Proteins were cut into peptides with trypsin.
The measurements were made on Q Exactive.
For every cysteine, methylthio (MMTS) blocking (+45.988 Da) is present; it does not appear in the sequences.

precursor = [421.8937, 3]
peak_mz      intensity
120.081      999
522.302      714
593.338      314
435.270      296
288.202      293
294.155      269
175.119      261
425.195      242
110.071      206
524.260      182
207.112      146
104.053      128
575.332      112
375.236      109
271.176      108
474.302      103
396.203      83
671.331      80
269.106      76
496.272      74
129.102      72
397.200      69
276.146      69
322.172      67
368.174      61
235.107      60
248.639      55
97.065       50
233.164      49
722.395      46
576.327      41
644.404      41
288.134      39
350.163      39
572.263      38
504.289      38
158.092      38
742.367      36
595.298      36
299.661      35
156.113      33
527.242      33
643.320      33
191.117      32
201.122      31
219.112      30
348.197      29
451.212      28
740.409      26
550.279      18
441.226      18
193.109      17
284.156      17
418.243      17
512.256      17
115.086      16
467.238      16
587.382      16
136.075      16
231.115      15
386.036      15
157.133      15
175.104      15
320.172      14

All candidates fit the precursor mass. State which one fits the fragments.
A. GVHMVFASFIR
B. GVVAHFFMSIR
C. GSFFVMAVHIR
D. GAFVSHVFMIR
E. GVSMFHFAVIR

The answer is A, GVHMVFASFIR.

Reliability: secure
Marked peaks: y1 = 175.12 | y2 = 288.20 | y3 = 435.27 | y4 = 522.30 | y5 = 593.34 | y6 = 740.41 | b3 = 294.16 | b4 = 425.20 | b5 = 524.26 | b6 = 671.33 | b7 = 742.37 | y1-NH3 = 158.09 | y2-NH3 = 271.18 | y3-NH3 = 418.24 | y4-H2O = 504.29 | y5-H2O = 575.33 | y6-H2O = 722.40 | b3-H2O = 276.15 | a2 = 129.10 | a4 = 397.20 | a5 = 496.27 | internal FA-CO = 191.12 | internal SF-CO = 207.11 | internal FA = 219.11 | internal MV = 231.12 | internal SF = 235.11 | internal HM = 269.11 | internal VHM = 368.17 | Imm-M = 104.05 | Imm-H = 110.07 | Imm-F = 120.08